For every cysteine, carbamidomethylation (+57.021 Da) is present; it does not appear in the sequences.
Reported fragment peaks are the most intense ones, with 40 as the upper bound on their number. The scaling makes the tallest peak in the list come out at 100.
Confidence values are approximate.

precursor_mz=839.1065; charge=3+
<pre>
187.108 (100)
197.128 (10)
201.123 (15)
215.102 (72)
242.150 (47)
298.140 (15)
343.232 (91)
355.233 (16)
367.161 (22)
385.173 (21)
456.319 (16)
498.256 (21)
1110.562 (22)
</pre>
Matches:
1. DVTSLLGATASFELSLSHDDIPVK (prob. 60%)
2. something unlisted (prob. 40%)
Observed mass: 2514.298 Da
What each peak is: 187.108 (a2); 197.128 (internal PV); 201.123 (internal VT); 215.102 (b2); 242.150 (internal LGA); 298.140 (b3-H2O); 343.232 (y3); 355.233 (internal LLGA); 385.173 (b4-H2O); 456.319 (y4); 498.256 (b5-H2O); 1110.562 (y10)

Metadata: Sample: Danio rerio. Experimental condition: material: whole larvae; time: 6 days post fertilization. Proteins were digested with trypsin. Instrument: Q Exactive.